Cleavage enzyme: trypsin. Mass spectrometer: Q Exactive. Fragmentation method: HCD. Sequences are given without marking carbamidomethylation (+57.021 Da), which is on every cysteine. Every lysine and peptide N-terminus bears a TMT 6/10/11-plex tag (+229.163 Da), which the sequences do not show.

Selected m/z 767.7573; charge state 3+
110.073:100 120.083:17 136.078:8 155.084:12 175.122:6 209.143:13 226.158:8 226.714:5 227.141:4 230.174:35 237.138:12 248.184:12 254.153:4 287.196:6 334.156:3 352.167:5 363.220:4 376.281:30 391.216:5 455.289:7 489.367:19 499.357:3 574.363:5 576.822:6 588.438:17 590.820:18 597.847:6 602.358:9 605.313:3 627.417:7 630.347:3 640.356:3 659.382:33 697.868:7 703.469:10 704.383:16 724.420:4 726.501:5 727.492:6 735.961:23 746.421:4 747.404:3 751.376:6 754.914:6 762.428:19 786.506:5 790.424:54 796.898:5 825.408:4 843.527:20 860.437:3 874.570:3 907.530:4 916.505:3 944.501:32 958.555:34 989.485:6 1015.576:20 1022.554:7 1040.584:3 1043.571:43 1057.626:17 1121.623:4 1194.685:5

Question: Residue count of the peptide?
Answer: Its length is 18 residues.

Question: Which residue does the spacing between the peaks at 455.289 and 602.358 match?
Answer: The spacing comes out at 147.069. That corresponds to phenylalanine (F), residue mass 147.068.

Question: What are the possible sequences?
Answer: GPAFGMPGVHVDGM[Oxidation]DVLK
Est. probability: 99%

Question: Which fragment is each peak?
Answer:
Imm-H: 110.073
Imm-F: 120.083
internal-PG: 155.084
internal-VH-CO: 209.143
whole tag: 230.174
internal-VH: 237.138
internal-PGV: 254.153
b1: 287.196
internal-HVD: 352.167
y1: 376.281
internal-PGVH: 391.216
b3: 455.289
y2: 489.367
a4: 574.363
y3: 588.438
b10^2: 590.820
b4: 602.358
internal-PGVHVD: 605.313
b11^2: 640.356
b5: 659.382
b12^2: 697.868
y4: 703.469
p-CH4SO^3: 746.421
a6: 762.428
y5-CH4SO: 786.506
b6: 790.424
y6-CH4SO: 843.527
y6: 907.530
a8: 916.505
b8: 944.501
y7-CH4SO: 958.555
a9: 1015.576
y7: 1022.554
b9: 1043.571
y8-CH4SO: 1057.626
y8: 1121.623
y9-CH4SO: 1194.685

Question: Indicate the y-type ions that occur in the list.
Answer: y1, y2, y3, y4, y6, y7 and y8.

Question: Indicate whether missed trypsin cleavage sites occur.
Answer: Zero missed sites.